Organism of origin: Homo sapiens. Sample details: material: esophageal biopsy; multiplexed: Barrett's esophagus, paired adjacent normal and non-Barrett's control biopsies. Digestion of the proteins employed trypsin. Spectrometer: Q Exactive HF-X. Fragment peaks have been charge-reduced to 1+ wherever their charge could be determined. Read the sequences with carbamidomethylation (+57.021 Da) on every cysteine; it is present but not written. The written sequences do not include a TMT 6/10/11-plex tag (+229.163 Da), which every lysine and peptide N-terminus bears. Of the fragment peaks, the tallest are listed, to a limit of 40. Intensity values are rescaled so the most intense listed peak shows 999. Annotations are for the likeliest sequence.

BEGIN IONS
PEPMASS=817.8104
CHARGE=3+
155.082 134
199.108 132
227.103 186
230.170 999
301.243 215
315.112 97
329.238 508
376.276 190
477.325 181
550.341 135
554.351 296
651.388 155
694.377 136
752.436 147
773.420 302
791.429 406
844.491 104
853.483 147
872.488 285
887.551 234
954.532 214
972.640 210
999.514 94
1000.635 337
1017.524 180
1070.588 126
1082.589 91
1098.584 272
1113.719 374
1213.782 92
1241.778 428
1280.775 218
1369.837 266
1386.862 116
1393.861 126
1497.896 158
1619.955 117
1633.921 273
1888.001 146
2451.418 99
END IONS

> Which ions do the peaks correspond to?
y1 +K = 376.276; y3 +SS = 550.341; y4 +T = 651.388; y5 +T = 752.436; y6 +T = 853.483; y7 +T = 954.532; y8 +Q = 1082.589; b3 +KWN = 887.551; b4 +L = 1000.635; b5 +L = 1113.719; b6 +Q = 1241.778; b7 +Q = 1369.837; b8 +Q = 1497.896; a4 = 972.640; a6 = 1213.782; precursor = 2451.418; intact tag = 230.170

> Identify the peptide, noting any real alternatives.
KWNLLQQQTTTTSSK (99%)

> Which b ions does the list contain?
b3, b4, b5, b6, b7 and b8.

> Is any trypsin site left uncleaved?
The enzyme failed to cut after K1, giving a count of 1.